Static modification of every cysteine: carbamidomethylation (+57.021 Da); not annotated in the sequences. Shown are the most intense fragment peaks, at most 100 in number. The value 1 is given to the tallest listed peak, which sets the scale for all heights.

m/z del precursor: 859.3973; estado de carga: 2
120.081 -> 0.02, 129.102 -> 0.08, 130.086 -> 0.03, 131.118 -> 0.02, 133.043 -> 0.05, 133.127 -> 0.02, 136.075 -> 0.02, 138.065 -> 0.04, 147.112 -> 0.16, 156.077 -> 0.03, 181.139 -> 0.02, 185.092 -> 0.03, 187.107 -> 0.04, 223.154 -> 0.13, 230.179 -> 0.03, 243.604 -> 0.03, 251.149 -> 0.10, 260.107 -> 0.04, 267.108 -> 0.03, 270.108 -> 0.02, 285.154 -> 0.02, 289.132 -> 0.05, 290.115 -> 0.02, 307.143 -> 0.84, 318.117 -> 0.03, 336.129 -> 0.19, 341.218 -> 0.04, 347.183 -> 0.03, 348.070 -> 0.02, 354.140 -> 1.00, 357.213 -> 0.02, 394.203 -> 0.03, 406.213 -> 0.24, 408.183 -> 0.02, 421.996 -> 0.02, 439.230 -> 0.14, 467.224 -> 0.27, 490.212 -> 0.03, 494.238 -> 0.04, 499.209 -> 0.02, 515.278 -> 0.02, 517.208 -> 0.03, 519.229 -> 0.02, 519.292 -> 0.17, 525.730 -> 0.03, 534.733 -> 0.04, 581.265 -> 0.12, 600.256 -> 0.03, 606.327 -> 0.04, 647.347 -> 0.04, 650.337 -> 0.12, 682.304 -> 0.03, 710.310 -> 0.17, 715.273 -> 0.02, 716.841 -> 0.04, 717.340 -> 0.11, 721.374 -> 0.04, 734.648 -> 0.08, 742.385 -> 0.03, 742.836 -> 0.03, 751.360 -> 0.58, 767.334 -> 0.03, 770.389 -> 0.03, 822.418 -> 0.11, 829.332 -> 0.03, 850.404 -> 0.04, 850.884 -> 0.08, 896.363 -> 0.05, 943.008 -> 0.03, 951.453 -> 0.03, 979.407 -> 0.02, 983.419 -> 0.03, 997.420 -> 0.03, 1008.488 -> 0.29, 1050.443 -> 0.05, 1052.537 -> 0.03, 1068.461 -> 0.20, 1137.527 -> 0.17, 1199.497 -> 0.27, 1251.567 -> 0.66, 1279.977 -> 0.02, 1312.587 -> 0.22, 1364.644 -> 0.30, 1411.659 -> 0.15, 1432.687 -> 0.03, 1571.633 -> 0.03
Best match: SEHINEGETAMLVCK - 99%
Mods: only the fixed ones; Elemental formula: C70H116N20O26S2; Share of listed intensity explained: 86%; From protein: Basigin (BSG, P35613); Organism: Homo sapiens; Order taken from the database: S1-E2
Labelled peaks:
* 147.112 = y_1
* 307.143 = y_2
* 406.213 = y_3
* 519.292 = y_4
* 650.337 = y_5
* 721.374 = y_6
* 822.418 = y_7
* 951.453 = y_8
* 1008.488 = y_9
* 1137.527 = y_10
* 1251.567 = y_11
* 1364.644 = y_12
* 751.360 = y_13^2
* 354.140 = b_3
* 467.224 = b_4
* 581.265 = b_5
* 710.310 = b_6
* 767.334 = b_7
* 896.363 = b_8
* 997.420 = b_9
* 499.209 = b_9^2
* 1068.461 = b_10
* 534.733 = b_10^2
* 1199.497 = b_11
* 600.256 = b_11^2
* 1312.587 = b_12
* 1411.659 = b_13
* 129.102 = y_1-18
* 130.086 = y_1-17
* 289.132 = y_2-18
* 290.115 = y_2-17
* 742.836 = y_13-17^2
* 336.129 = b_3-18
* 979.407 = b_9-18
* 490.212 = b_9-18^2
* 1050.443 = b_10-18
* 525.730 = b_10-18^2
* 439.230 = a_4
* 850.404 = prec-18^2
* 850.884 = prec-17^2
* 223.154 = int(HI-28)
* 251.149 = int(HI)
* 260.107 = int(VC)
* 267.108 = int(EH)
* 494.238 = int(EHIN)
* 133.043 = imm. C(cam)

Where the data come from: Origin (species): Homo sapiens. Conditions of this sample: strain: HCA2-hTert; material: primary fibroblasts; genotype: wild type; treatment: heavy SILAC labeling (13C6 Arg, 13C6 Lys); time: 4 days of labeling; medium: SILAC MEM with 15% dialyzed FBS; setting: confluent quiescent culture; fraction: 3. Fragmentation technique: HCD.